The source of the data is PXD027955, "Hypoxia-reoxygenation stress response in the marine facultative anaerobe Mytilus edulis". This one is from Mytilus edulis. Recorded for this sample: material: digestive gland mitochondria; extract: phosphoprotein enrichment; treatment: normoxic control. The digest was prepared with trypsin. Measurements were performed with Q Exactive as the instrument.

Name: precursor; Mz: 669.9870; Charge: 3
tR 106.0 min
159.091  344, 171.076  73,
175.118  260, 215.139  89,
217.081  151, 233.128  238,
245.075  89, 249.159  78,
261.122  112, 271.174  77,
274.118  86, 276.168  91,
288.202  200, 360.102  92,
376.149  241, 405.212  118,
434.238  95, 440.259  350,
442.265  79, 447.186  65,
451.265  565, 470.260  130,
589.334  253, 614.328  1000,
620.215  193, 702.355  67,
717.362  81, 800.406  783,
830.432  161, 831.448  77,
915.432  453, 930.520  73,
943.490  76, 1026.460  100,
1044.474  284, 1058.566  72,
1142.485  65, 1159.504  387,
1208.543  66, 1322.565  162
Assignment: FKELAPYDEDWYYIR
Match probability: 0.99
Could also be: n/a
Molecular formula: C97H130N20O27 | Calculated monoisotopic mass: 2006.9414 Da | Precursor mass error: -1.1 ppm | Bond coverage: 12 of 14 | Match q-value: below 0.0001 | From protein: Small ribosomal subunit protein eS19 (MEDL_41839, A0A8S3T4R2) | Location: 83-97 | Neutral mass: 2006.939 Da | Residues the ladder does not order: F1-K2, L4-A5
Fragment annotation: {"175.118": "y(1)", "288.202": "y(2)", "451.265": "y(3)", "614.328": "y(4)", "800.406": "y(5)", "915.432": "y(6)", "1044.474": "y(7)", "1159.504": "y(8)", "1322.565": "y(9)", "276.168": "b(2)", "405.212": "b(3)", "589.334": "b(5)", "1208.543": "b(10)", "271.174": "y(2)-NH3", "434.238": "y(3)-NH3", "1026.460": "y(7)-H2O", "1142.485": "y(8)-NH3", "217.081": "internal DE-CO", "233.128": "internal PY-CO", "245.075": "internal DE", "261.122": "internal PY", "360.102": "internal DED", "376.149": "internal PYD", "442.265": "internal KELA", "447.186": "internal APYD", "620.215": "internal PYDED", "159.091": "imm W"}